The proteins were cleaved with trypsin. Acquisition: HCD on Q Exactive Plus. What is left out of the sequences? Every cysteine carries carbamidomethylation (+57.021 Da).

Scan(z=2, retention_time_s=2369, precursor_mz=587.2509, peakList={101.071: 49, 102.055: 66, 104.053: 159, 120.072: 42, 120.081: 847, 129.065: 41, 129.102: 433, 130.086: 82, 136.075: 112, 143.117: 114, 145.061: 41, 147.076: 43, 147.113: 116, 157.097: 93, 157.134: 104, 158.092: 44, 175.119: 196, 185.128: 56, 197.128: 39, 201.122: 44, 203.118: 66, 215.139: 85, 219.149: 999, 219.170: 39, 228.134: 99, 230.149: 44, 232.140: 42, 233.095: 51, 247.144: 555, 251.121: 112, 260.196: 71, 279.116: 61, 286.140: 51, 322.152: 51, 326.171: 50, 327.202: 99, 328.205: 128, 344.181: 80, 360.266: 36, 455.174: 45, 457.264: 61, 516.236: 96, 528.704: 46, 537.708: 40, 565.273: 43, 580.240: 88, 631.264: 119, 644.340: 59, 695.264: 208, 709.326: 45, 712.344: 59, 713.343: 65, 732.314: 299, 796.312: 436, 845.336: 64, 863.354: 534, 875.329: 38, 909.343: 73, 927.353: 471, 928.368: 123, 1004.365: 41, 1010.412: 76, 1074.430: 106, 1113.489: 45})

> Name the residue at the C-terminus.
Arginine, i.e. R.

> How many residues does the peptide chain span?
Peptide length = 9 residues.

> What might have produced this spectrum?
VFMTDEEM(+15.99)R (prob. 99%)

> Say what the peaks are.
175.12 (y1+) | 322.15 (y2+) | 580.24 (y4+) | 695.26 (y5+) | 796.31 (y6+) | 927.35 (y7+) | 1074.43 (y8+) | 537.71 (y8++) | 247.14 (b2+) | 158.09 (y1-NH3+) | 516.24 (y4-CH4SO+) | 631.26 (y5-CH4SO+) | 732.31 (y6-CH4SO+) | 863.35 (y7-CH4SO+) | 909.34 (y7-H2O+) | 455.17 (y7-H2O++) | 528.70 (y8-H2O++) | 219.15 (a2+) | 233.10 (int. MT) | 251.12 (int. FM-CO) | 279.12 (int. FM) | 102.06 (Imm-E) | 104.05 (Imm-M) | 120.08 (Imm-F)

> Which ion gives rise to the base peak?
The signal at m/z 219.149 corresponds to a2+, namely the first 2 residues (VF), charge 1+, minus CO.